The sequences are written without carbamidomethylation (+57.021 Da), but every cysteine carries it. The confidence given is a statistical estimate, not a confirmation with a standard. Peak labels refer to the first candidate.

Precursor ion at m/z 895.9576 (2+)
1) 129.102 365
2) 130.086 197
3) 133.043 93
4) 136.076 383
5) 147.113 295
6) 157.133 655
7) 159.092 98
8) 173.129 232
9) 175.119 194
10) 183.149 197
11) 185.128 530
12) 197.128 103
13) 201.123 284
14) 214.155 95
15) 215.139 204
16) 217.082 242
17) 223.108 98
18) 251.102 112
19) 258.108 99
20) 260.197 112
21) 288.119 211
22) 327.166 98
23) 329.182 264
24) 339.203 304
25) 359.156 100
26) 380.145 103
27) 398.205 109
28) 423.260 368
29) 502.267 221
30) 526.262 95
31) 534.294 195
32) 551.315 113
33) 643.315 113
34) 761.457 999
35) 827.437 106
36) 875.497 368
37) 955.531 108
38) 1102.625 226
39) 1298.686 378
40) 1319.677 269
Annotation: 147.11 (y1), 260.20 (y2), 423.26 (y3), 551.32 (y4), 761.46 (y6), 875.50 (y7), 1102.63 (y9), 1319.68 (y11), 185.13 (b2), 129.10 (y1-H2O), 130.09 (y1-NH3), 534.29 (y4-NH3), 157.13 (a2), 197.13 (internal LT-H2O), 215.14 (internal LT), 217.08 (internal TD), 288.12 (internal TDA), 339.20 (internal PLQ), 502.27 (internal PLQY), 133.04 (imm. C(cam)), 136.08 (imm. Y)
Top hit: ALTDAGCNLNPLQYIK
Certainty: 0.99
Next best: -
Calculated monoisotopic mass: 1789.9033 Da
Protein's organism: Homo sapiens
Measured neutral mass: 1789.901 Da

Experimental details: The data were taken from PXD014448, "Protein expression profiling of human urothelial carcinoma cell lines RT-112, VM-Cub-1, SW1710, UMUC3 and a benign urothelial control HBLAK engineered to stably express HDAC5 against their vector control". Taxonomy: Homo sapiens. Sample conditions: strain: RT-112; material: cultured cells; genotype: HDAC5 overexpression (lentiviral); health: urothelial carcinoma; medium: DMEM GlutaMAX with 10% fetal calf serum. The peptides result from digestion with trypsin. Spectra were recorded on Q Exactive using HCD fragmentation.